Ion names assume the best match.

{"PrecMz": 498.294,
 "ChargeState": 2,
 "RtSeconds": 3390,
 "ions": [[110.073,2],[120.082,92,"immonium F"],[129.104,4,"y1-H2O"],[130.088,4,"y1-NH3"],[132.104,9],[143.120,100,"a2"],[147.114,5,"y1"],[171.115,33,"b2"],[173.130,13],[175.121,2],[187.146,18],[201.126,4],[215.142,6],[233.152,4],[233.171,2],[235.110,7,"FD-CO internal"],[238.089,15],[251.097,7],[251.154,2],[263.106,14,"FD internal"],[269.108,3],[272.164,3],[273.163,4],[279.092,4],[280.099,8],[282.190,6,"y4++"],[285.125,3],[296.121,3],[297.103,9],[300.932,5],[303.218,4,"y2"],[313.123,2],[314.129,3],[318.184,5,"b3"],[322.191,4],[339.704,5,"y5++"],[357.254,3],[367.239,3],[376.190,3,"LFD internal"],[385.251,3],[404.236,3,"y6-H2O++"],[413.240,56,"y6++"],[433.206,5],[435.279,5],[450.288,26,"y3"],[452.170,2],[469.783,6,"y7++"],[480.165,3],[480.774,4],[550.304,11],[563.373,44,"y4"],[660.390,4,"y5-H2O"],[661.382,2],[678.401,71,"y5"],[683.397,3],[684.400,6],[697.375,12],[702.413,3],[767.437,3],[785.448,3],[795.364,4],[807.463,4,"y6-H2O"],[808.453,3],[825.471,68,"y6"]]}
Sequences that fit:
* GLFDIFRK: 0.99
Modifications: none
Intensity explained: 73%
Cleavages seen: 7 of 7
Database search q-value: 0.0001
Precursor neutral mass: 994.573 Da
Residues the ladder does not order: none

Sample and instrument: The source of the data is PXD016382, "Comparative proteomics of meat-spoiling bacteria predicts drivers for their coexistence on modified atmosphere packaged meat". Proteolysis: trypsin. Peptides were fragmented with HCD and the spectra were recorded on Q Exactive HF-X.